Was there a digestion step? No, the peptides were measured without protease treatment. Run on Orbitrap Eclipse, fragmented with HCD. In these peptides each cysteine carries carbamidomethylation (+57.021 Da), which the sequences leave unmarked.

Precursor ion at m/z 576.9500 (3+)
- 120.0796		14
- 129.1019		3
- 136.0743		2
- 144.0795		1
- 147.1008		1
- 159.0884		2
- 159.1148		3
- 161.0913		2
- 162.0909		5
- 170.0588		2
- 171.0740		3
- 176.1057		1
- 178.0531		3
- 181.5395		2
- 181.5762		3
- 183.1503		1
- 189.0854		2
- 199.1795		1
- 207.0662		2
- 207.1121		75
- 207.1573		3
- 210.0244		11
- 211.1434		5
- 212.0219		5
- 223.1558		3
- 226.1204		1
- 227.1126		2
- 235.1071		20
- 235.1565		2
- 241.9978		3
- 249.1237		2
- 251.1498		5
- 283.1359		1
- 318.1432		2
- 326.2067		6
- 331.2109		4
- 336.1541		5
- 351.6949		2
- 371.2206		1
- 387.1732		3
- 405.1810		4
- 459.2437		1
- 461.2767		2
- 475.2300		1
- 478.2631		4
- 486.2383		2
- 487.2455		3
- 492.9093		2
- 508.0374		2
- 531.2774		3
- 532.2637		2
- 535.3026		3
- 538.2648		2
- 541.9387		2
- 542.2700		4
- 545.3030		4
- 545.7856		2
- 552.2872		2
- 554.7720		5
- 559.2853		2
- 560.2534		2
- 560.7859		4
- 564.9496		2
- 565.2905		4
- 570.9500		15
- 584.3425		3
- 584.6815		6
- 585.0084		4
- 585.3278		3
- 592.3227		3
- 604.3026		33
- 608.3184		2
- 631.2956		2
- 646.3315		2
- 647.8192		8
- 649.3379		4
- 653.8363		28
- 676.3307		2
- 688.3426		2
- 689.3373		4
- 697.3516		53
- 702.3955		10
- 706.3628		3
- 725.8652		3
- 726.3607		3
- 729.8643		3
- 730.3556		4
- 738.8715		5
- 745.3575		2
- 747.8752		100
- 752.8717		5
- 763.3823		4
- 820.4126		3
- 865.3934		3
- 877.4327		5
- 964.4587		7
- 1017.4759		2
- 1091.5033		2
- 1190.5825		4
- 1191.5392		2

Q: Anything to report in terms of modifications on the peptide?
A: Modifications to report: none.

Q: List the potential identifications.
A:
1) SFTSVSRSGGGGGGGFGRV - 99%

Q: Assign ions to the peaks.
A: immonium F = 120.0796; int(TS-28) = 161.0913; int(TS) = 189.0854; a2 = 207.1121; b2 = 235.1071; int(FT) = 249.1237; b3-18 = 318.1432; y3 = 331.2109; b3 = 336.1541; b4-18 = 405.1810; b10-17^2+ = 475.2300; y5 = 535.3026; b13-18^2+ = 560.2534; y13^2+ = 560.7859; prec-18^3+ = 570.9500; y6 = 592.3227; y14^2+ = 604.3026; y7 = 649.3379; y15^2+ = 653.8363; y16-18^2+ = 688.3426; y8-17 = 689.3373; y16^2+ = 697.3516; y8 = 706.3628; y17-18^2+ = 738.8715; y17^2+ = 747.8752; y9 = 763.3823; y10 = 820.4126; y11 = 877.4327; y12 = 964.4587; y14-17 = 1190.5825

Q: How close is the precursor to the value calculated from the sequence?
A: Error in ppm: -3.3 (calculated m/z 576.9519).

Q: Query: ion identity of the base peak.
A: The identity of the m/z 747.8752 peak is y17^2+: the last 17 residues (TSVSRSGGGGGGGFGRV), charge 2+.

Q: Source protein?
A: Keratin, type II cytoskeletal 5 (KRT5, P13647), residues 31 to 49.